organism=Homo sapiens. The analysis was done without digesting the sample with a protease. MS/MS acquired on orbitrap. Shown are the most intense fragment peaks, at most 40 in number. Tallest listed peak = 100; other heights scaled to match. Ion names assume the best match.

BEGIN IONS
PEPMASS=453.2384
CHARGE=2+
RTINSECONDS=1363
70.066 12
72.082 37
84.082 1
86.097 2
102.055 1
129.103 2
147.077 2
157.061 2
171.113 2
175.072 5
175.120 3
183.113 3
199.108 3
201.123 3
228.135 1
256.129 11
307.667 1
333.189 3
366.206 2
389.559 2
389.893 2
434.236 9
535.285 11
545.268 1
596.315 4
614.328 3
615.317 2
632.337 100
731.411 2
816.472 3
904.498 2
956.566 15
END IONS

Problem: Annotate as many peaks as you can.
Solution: 175.120 = y1 +R, 333.189 = y3 +AS, 434.236 = y4 +T, 535.285 = y5 +T, 632.337 = y6 +P, 731.411 = y7 +V, 366.206 = y7(2+), 175.072 = b2 +SS, 614.328 = y6-18, 615.317 = y6-17, 307.667 = y6-18(2+), 157.061 = b2-18, 256.129 = b3-18, 147.077 = a2, 171.113 = internal PT-28, 199.108 = internal PT, 70.066 = Imm-P, 72.082 = Imm-V

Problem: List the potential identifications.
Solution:
- SSVPTTASR | almost certain

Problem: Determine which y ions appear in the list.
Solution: y1, y3, y4, y5, y6 and y7.